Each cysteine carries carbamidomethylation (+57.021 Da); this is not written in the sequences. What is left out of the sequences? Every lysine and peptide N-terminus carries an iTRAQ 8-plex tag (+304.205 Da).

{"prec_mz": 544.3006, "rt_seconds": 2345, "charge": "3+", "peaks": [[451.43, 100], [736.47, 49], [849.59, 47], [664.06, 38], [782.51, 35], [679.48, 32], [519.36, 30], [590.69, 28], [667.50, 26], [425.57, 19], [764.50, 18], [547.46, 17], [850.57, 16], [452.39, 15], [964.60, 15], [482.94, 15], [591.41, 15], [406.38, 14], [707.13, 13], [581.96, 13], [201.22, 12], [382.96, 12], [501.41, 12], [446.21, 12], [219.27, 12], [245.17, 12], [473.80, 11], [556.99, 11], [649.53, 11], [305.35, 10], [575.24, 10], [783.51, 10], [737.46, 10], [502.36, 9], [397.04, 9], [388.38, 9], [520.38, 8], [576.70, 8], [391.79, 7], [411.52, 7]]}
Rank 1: TLCGLDESK
Chance of being right: 0.99
Lower-ranked matches: nothing close
Modifications: only the fixed ones
Theoretical neutral mass: 1629.8857 Da
Backbone bonds with an ion: 8 of 8
Protein match: Lon protease homolog, mitochondrial (Lonp1, Q924S5)
Protein positions: 670-678
Precursor neutral mass: 1629.880 Da
Fragment assignments: 451.43 [y1], 667.50 [y3], 782.51 [y4], 391.79 [y4++], 556.99 [y7++], 406.38 [b1], 519.36 [b2], 679.48 [b3], 736.47 [b4], 849.59 [b5], 425.57 [b5++], 964.60 [b6], 482.94 [b6++], 547.46 [b7++], 649.53 [y3-H2O], 764.50 [y4-H2O], 382.96 [y4-H2O++], 501.41 [b2-H2O], 473.80 [b6-H2O++], 581.96 [b8-H2O++], 452.39 [y1 13C], 737.46 [b4 13C], 783.51 [y4 13C], 850.57 [b5 13C]

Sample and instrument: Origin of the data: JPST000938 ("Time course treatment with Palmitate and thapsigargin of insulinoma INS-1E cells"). The sample originates from Rattus rattus. Experimental condition: material: INS-1E insulinoma cells; strain: INS-1E. Digest: trypsin. Note that the data were acquired on LTQ Orbitrap Velos with CID fragmentation. The fragment scans are low resolution (about ±0.5 m/z).